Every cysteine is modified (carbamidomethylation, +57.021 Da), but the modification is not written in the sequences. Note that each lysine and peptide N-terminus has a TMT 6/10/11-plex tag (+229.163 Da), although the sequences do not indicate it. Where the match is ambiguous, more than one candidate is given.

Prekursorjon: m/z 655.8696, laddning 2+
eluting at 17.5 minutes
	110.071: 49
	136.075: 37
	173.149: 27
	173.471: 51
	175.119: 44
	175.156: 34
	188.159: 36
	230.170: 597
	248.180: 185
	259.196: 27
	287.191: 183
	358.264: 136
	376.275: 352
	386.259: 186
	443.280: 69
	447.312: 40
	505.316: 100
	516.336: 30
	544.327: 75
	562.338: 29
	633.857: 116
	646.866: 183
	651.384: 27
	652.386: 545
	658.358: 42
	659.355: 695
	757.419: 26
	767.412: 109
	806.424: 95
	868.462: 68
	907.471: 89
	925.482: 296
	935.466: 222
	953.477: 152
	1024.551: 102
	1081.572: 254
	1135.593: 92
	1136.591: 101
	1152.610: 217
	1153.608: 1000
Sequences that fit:
- GVGTDFEK - 99%
Elemental formula: C53[13C]8H97N11[15N]2O18; Calculated mass: 1309.7284 Da; Precursor error: -2.8 ppm; Share of listed intensity explained: 62%; Bond coverage: 7 of 7; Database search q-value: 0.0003; Protein: Glycerol-3-phosphate O-acyltransferase-like protein (CTHT_0041240, G0SA73); Location: 119-126; Neutral mass: 1309.725 Da; Order not fixed by the main ion series: none
Labelled peaks: b5 659.355, intact tag 230.170, y3 652.386, y1 376.275, y6 925.482, b7 935.466, b2 386.259, parent-H2O^2 646.866, b1 287.191, a2 358.264, y4 767.412, y7 1024.551, y2 505.316, b6 806.424, y6-H2O 907.471, b4 544.327, b3 443.280, y5 868.462, a4 516.336, a1 259.196

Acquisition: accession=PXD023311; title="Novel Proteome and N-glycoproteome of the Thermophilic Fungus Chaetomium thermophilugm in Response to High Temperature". Source species: Thermochaetoides thermophila. Conditions of this sample: strain: CGMCC 3.17990; material: mycelium; medium: CCM medium; time: 3 days growth; temperature: 30, 50 and 55 °C mixed in one TMT set; fraction: 12. The protein sample was treated with trypsin for digestion. The spectra come from Q Exactive Plus, and fragmentation was by HCD.